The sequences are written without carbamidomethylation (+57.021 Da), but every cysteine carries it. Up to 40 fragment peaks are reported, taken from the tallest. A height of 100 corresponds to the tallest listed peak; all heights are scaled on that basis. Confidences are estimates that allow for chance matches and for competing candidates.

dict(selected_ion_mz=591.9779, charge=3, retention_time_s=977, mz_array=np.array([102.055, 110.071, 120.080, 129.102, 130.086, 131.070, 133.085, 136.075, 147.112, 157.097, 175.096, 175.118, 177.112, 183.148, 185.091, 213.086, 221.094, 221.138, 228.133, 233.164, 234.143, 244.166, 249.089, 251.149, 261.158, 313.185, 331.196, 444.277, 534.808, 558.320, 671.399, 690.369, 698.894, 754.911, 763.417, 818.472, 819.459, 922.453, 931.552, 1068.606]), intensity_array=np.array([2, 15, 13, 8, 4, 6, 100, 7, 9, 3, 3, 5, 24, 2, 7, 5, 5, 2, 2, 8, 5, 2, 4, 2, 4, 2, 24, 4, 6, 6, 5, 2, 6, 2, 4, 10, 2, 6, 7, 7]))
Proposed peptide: M[Oxidation]TENTIHLFINLPSK
Reliability: 99%
Chemical formula: C79H128N20O24S | Theoretical neutral mass: 1772.9131 Da | Mass error: -0.7 ppm | Matched intensity: 51% | Protein match: Multifunctional protein pyr1-3 (pyr1-3, P20054) | Location: 1394-1408 | Order not shown by the fragments: M1-T2, N4-I6
Annotated peaks:
m/z 102.055: imm(E)
m/z 110.071: imm(H)
m/z 120.080: imm(F)
m/z 129.102: y1-H2O
m/z 130.086: y1-NH3
m/z 147.112: y1
m/z 157.097: y3-H2O(2+)
m/z 185.091: b2-CH4SO
m/z 221.094: a2
m/z 228.133: int IN
m/z 233.164: int LF-CO
m/z 234.143: y2
m/z 249.089: b2
m/z 251.149: int IH
m/z 261.158: int LF
m/z 313.185: y3-H2O
m/z 331.196: y3
m/z 444.277: y4
m/z 534.808: y9(2+)
m/z 558.320: y5
m/z 671.399: y6
m/z 698.894: y12(2+)
m/z 763.417: y13(2+)
m/z 818.472: y7
m/z 931.552: y8
m/z 1068.606: y9

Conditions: Species listed for the study: Dictyostelium discoideum and Salmonella enterica subsp. enterica serovar Typhimurium str. 14028S. Vacuole-enriched fractions run on NuPAGE 4-12% gel, each lane cut into 10 slices, reduced, alkylated, in-gel trypsin digestion, C18 desalting; nano-LC (EASY-nLC 1000, 15 cm C18, 30 min gradient) on Q Exactive Plus, DDA top-10 HCD. Sample conditions: fraction: gel slice 2. The sample was digested using trypsin. The spectra were recorded with HCD fragmentation.